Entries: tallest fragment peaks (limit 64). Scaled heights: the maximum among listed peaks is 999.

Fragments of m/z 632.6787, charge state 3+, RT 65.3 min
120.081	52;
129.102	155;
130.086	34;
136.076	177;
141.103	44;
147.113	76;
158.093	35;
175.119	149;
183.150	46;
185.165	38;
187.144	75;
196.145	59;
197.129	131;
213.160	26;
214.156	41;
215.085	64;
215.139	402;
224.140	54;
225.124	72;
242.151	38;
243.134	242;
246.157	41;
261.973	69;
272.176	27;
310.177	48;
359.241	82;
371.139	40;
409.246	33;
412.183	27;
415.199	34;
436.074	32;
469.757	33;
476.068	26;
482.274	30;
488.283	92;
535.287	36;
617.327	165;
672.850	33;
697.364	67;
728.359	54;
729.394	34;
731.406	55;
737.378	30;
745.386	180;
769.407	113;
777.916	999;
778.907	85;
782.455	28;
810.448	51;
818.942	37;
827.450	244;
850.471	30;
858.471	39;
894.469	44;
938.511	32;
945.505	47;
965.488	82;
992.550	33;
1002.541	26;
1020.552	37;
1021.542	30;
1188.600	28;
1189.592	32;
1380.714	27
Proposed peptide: Q[+0.9840]LVPIRDQSLQEELAR
Probability correct: 98%
Matched intensity: 64%
Bonds covered: 13 of 15
From protein: Alpha-actinin-2 (ACTN2, P35609)
Residues: 616-631
Neutral mass: 1895.014 Da
Residues the ladder does not order: Q1-L2, D7-Q8
Annotated peaks: 158.093 -> y1-NH3, 175.119 -> y1, 185.165 -> internal LV-CO, 197.129 -> internal VP, 213.160 -> internal LV, 214.156 -> internal LQ-CO, 215.139 -> a2, 225.124 -> b2-H2O, 242.151 -> internal LQ, 243.134 -> b2, 246.157 -> y2, 359.241 -> y3, 482.274 -> internal PIRD, 488.283 -> y4, 617.327 -> y5, 672.850 -> y11^2+, 697.364 -> internal PIRDQS, 728.359 -> y6-NH3, 729.394 -> y12^2+, 745.386 -> y6, 777.916 -> y13^2+, 818.942 -> y14-NH3^2+, 827.450 -> y14^2+, 858.471 -> y7, 945.505 -> y8, 1020.552 -> b9-H2O, 1021.542 -> b9-NH3, 1188.600 -> y10

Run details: organism=Homo sapiens. The peptides come from proteins digested with trypsin. Precursor fragmentation: HCD.